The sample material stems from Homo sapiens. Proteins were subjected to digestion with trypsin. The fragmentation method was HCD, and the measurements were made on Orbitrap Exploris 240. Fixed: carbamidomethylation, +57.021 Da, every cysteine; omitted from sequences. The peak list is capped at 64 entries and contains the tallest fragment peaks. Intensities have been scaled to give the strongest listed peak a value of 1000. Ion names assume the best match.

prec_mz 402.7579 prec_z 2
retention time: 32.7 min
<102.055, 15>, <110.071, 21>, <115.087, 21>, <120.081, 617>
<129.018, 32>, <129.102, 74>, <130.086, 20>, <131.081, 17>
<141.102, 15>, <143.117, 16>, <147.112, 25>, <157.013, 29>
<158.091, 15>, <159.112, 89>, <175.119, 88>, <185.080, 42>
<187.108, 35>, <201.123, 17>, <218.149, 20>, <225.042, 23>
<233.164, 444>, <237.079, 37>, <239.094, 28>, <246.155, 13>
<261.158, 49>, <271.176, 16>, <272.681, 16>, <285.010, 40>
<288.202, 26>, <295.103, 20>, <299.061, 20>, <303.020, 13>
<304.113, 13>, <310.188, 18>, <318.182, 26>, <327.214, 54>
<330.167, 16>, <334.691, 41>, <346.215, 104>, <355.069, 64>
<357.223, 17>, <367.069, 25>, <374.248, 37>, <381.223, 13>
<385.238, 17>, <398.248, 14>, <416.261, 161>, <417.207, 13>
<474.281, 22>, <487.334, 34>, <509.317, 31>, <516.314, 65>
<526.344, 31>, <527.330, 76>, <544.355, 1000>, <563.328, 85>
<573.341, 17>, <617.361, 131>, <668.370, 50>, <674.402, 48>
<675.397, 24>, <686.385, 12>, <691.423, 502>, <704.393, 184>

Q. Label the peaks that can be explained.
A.
| m/z | ion |
|---|---|
| 147.112 | y1 +K |
| 218.149 | y2 +A |
| 374.248 | y3 +R |
| 487.334 | y4 +I |
| 544.355 | y5 +G |
| 272.681 | y5^2 |
| 691.423 | y6 +F |
| 346.215 | y6^2 |
| 261.158 | b2 +LF |
| 318.182 | b3 +G |
| 129.102 | y1-H2O |
| 130.086 | y1-NH3 |
| 201.123 | y2-NH3 |
| 357.223 | y3-NH3 |
| 527.330 | y5-NH3 |
| 674.402 | y6-NH3 |
| 233.164 | a2 |
| 327.214 | int(GIR) |
| 398.248 | int(GIRA) |
| 474.281 | int(FGIR) |
| 120.081 | immonium F |

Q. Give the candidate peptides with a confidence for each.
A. LFGIRAK (very high)

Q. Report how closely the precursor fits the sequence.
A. Against the calculated m/z of 402.7582, the error is -0.6 ppm.